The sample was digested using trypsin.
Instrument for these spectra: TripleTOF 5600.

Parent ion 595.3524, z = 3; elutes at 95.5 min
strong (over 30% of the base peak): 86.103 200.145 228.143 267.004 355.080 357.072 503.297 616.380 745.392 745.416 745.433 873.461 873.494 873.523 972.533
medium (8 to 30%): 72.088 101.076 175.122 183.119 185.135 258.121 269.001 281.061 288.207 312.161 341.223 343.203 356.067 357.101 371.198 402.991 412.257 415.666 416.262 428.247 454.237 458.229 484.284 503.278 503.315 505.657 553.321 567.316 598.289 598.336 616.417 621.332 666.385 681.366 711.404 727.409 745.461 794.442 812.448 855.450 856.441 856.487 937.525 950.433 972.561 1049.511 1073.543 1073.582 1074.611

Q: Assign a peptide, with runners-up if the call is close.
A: NIIAADLTVQEISQLR
Certainty: 99%

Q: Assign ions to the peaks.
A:
y1+ 175.122
y2+ 288.207
y3+ 416.262
y4+ 503.297
y5+ 616.380
y6+ 745.416
y7+ 873.494
y8+ 972.561
y9+ 1073.582
b2+ 228.143
b3+ 341.223
b4+ 412.257
b6+ 598.336
b7+ 711.404
b8+ 812.448
y6-H2O+ 727.409
y7-H2O+ 855.450
y7-NH3+ 856.441
y7-H2O++ 428.247
b8-H2O+ 794.442
a2+ 200.145
int(QEI) 371.198
int(TVQE) 458.229